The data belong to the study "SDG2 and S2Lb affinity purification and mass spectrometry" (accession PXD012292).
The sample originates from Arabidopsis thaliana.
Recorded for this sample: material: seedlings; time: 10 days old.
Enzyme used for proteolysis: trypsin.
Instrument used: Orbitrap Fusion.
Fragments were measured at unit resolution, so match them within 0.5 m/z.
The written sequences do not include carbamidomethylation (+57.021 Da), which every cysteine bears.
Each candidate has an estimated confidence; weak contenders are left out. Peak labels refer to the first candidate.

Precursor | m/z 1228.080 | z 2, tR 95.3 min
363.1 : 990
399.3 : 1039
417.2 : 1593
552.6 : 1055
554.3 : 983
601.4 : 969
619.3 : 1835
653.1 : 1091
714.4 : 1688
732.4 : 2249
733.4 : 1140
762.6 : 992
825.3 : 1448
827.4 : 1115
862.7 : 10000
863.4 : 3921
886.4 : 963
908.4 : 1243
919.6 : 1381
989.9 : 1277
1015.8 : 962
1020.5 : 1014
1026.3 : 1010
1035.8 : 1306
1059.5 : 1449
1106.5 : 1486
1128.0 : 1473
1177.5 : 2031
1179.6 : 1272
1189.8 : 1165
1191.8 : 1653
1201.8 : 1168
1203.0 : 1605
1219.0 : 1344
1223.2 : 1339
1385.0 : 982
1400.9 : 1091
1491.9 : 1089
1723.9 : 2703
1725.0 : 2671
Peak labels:
- b4-H2O, 399.3
- b4, 417.2
- y4, 554.3
- b6-H2O, 601.4
- b6, 619.3
- b7-H2O, 714.4
- b7, 732.4
- b7 M+1, 733.4
- y7, 825.3
- y15^2+, 862.7
- b9-H2O, 908.4
- y9, 1059.5
- y21^2+, 1177.5
- prec-H2O^2+, 1219.0
- y12, 1400.9
- y15, 1723.9
- y15 M+1, 1725.0
Best candidate: TSDLSDLPPEVELAYGDVTDYR (0.90)
PTMs: none; Theoretical neutral mass: 2454.1438 Da; Matched intensity: 54%; Cleavages seen: 8 of 21; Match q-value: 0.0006; Order taken from the database: S2-L4, S5-D6, P8-E10, V11-L13, A14-Y15, G16-V18, T19-R22